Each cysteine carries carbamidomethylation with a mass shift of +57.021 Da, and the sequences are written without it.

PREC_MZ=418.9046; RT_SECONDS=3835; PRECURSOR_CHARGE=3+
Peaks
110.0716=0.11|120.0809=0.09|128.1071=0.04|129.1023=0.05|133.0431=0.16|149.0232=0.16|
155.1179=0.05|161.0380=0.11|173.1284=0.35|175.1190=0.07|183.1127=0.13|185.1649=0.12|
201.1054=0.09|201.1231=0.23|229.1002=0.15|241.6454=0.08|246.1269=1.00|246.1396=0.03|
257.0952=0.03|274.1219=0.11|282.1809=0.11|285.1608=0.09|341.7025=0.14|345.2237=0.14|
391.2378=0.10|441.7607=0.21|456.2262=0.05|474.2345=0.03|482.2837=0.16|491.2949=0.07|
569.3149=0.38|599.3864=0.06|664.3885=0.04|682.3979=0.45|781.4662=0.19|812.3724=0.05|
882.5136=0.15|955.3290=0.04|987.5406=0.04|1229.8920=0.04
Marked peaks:
m/z 246.1269: a2
m/z 682.3979: y6
m/z 569.3149: y5
m/z 173.1284: internal-VT-CO
m/z 201.1231: internal-VT
m/z 441.7607: y8²⁺
m/z 781.4662: y7
m/z 482.2837: y4
m/z 133.0431: a1
m/z 882.5136: y8
m/z 341.7025: y6²⁺
m/z 345.2237: y3
m/z 183.1127: internal-VT-H2O
m/z 274.1219: b2
m/z 110.0716: Imm-H
m/z 391.2378: y7²⁺
m/z 285.1608: y5²⁺
m/z 241.6454: y4²⁺
m/z 175.1190: y1
m/z 491.2949: y9²⁺
m/z 456.2262: b4-H2O
m/z 664.3885: y6-H2O
m/z 474.2345: b4
Ranked matches:
1) CIVTVLSHGLR (99%)
Elemental formula: C54H95N17O15S
Monoisotopic mass: 1253.6914 Da
Error: +0.4 ppm
Intensity explained: 78%
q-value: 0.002
Residues the ladder does not order: C1-I2, G9-L10

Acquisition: In terms of species, the sample is from Sus scrofa domesticus. Proteolytic enzyme: trypsin. MS2 spectra: HCD, acquired on Q Exactive Plus.